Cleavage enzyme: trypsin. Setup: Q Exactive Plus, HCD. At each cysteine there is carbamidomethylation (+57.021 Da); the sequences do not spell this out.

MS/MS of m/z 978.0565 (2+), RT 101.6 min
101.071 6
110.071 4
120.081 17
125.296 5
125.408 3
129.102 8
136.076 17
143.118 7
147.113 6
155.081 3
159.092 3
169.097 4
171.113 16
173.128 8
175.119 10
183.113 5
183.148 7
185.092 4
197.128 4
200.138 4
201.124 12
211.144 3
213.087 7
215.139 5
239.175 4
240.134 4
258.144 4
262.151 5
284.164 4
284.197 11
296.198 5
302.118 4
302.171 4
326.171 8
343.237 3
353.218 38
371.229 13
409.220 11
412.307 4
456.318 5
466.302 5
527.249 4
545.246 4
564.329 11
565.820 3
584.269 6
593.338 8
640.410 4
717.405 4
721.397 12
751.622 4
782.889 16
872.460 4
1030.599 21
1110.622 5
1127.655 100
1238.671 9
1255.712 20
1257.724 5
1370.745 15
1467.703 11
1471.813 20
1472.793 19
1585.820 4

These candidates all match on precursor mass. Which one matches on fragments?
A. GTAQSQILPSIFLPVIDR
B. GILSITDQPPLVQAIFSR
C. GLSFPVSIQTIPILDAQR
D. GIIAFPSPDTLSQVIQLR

B. Matched b and y ions by option: 1 for A, 13 for B, 3 for C and 3 for D.

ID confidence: almost certain, 99%
Peak identities: imm Q = 101.071, imm F = 120.081, a2 = 143.118, b2 = 171.113, int. LS-CO = 173.128, y1 = 175.119, int. LS-H2O = 183.113, int. PL-CO = 183.148, int. IT-H2O = 197.128, int. LS = 201.124, int. PL = 211.144, int. IT = 215.139, y2 = 262.151, b3 = 284.197, int. SIT = 302.171, b4-H2O = 353.218, b4 = 371.229, y3 = 409.220, b5-H2O = 466.302, y10++ = 564.329, y5 = 593.338, y6 = 721.397, y9 = 1030.599, y10-NH3 = 1110.622, y10 = 1127.655, y11-NH3 = 1238.671, y11 = 1255.712, y12 = 1370.745